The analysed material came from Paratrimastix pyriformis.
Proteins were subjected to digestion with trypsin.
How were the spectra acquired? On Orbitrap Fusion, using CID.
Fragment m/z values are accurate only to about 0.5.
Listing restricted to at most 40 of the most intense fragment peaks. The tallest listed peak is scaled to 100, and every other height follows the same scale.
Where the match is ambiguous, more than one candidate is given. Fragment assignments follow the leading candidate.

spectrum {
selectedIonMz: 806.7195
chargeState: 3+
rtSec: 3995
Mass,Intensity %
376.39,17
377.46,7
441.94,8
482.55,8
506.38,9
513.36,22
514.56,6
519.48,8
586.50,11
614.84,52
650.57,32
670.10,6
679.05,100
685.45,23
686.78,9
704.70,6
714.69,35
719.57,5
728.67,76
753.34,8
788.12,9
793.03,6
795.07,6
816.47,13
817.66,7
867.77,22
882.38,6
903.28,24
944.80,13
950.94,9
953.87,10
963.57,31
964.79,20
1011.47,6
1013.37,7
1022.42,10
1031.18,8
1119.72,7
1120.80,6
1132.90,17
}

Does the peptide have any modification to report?
Yes. Reportable: a TMT 6/10/11-plex tag on the N-terminus, carbamidomethylation on C2, carbamidomethylation on C7 and a TMT 6/10/11-plex tag on K17.

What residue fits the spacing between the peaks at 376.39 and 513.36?
The peaks are 136.97 apart, matching histidine (H) with residue mass 137.06.

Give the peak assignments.
- b10^2, 679.05
- b11^2, 728.67
- b8^2, 614.84
- b9^2, 650.57
- y6, 963.57
- b14^2, 903.28
- y4, 685.45
- y2, 513.36
- b13^2, 867.77
- y1, 376.39
- y5, 816.47
- b7^2, 586.50
- b15^2, 953.87
- y15^2, 950.94
- b6^2, 506.38
- y6^2, 482.55
- b5^2, 441.94
- b4, 753.34
- y8, 1119.72
- y5 iso1, 817.66
- b5, 882.38
- y2 iso1, 514.56
- y8 iso1, 1120.80
- b6, 1011.47
- b12-H2O^2, 793.03
- b11-H2O^2, 719.57

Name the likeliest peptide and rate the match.
[TMT6plex]-EC[Carbamidomethyl]PHEEC[Carbamidomethyl]GAGVFMATHK[TMT6plex] [0.99]

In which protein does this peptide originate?
40S ribosomal protein S27a (PAPYR_4558, A0ABQ8UM12), residues 64 to 80.

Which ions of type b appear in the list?
b4, b5, b6, b7, b8, b9, b10, b11, b13, b14 and b15.

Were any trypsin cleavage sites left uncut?
Zero missed sites.